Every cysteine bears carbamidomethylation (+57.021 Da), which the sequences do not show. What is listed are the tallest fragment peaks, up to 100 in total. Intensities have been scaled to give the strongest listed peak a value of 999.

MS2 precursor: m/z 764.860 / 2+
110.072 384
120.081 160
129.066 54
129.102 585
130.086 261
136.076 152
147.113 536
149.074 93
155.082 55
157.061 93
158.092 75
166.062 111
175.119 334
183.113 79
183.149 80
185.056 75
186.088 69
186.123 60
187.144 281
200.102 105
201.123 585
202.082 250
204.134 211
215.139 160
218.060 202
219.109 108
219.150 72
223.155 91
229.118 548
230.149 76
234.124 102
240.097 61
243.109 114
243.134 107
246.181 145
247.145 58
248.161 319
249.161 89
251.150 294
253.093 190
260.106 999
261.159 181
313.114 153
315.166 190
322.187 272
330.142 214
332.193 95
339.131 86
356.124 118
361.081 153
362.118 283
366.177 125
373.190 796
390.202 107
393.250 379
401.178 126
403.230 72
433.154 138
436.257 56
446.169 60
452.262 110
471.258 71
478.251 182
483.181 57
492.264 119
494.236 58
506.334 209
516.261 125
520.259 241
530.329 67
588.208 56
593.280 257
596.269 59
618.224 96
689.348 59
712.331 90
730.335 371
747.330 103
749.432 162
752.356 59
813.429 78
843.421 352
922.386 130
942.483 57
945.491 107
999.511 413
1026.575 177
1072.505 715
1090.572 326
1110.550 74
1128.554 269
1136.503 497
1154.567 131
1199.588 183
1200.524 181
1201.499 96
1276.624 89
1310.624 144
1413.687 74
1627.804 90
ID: SNQAEGVLHDTETK (high, 90%)
Chemical formula: C62H101N19O26; Intensity explained: 30%; Cleavages seen: 11 of 13; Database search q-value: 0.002
Explained peaks:
imm(H) 110.07
y1-H2O 129.10
y1-NH3 130.09
y1 147.11
b2-NH3 185.06
b2 202.08
y2-H2O 230.15
y2 248.16
b3-NH3 313.11
b3 330.14
internal LHD 366.18
b4 401.18
y4 478.25
internal HDTE 483.18
y5 593.28
y6-H2O 712.33
y6 730.34
y7 843.42
y8 942.48
y9 999.51
y10-H2O 1110.55
y10 1128.55
y11 1199.59
y12-NH3 1310.62

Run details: The study's record names Spodoptera frugiperda and Trichoplusia ni. Sample conditions: strain: Sf21; material: cells; extract: tryptic peptides, high pH reversed-phase prefractionated; method: MaxQuant Andromeda peak list, HCD FTMS. Enzyme: trypsin. Fragment m/z values are singly charged equivalents where a charge could be assigned, and as recorded otherwise.